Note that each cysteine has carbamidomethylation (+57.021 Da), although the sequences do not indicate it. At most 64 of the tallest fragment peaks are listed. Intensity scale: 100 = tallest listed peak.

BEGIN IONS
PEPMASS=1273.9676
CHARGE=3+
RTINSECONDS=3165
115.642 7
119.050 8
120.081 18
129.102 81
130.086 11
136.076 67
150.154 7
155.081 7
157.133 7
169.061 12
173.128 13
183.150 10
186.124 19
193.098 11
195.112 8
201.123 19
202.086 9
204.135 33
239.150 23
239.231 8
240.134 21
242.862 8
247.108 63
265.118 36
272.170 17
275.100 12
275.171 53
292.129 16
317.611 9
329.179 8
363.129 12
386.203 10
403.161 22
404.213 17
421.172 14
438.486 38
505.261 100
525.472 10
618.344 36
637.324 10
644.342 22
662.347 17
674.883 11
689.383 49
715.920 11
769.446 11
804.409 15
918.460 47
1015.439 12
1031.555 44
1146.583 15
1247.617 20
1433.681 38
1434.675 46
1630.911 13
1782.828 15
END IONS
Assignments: y2 +GK = 204.135, y3 +A = 275.171, y4 +E = 404.213, y5 +T = 505.261, y6 +I = 618.344, y7 +A = 689.383, y8 +D = 804.409, y9 +N = 918.460, y10 +L = 1031.555, y11 +D = 1146.583, y12 +T = 1247.617, y14 +GE = 1433.681, b3 +EYQ = 421.172, b5 +KI = 662.347, b15 = 1630.911, y1-H2O = 129.102, y1-NH3 = 130.086, y2-H2O = 186.124, y4-H2O = 386.203, b2-H2O = 275.100, b3-H2O = 403.161, b5-H2O = 644.342, a2 = 265.118, SL-CO internal = 173.128, SL internal = 201.123, YQ internal = 292.129, imm F = 120.081, imm Y = 136.076, y14 isotope = 1434.675
Proposed peptides:
#1 EYQKIGKALQSLATVFSSSGYQGETDLNDAITEAGK (confidence 0.90)
Formula: C166H263N43O60
Calculated monoisotopic mass: 3818.8850 Da
Precursor error: -1.1 ppm
Matched intensity: 71%
Bond coverage: 15 of 35
Order not fixed by the main ion series: E1-Q3, K4-I5, G6-V15, F16-Q22, G23-E24, G35-K36

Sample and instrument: The sample analysed here came from Homo sapiens. Digestion protease: trypsin. Fragmentation used: HCD.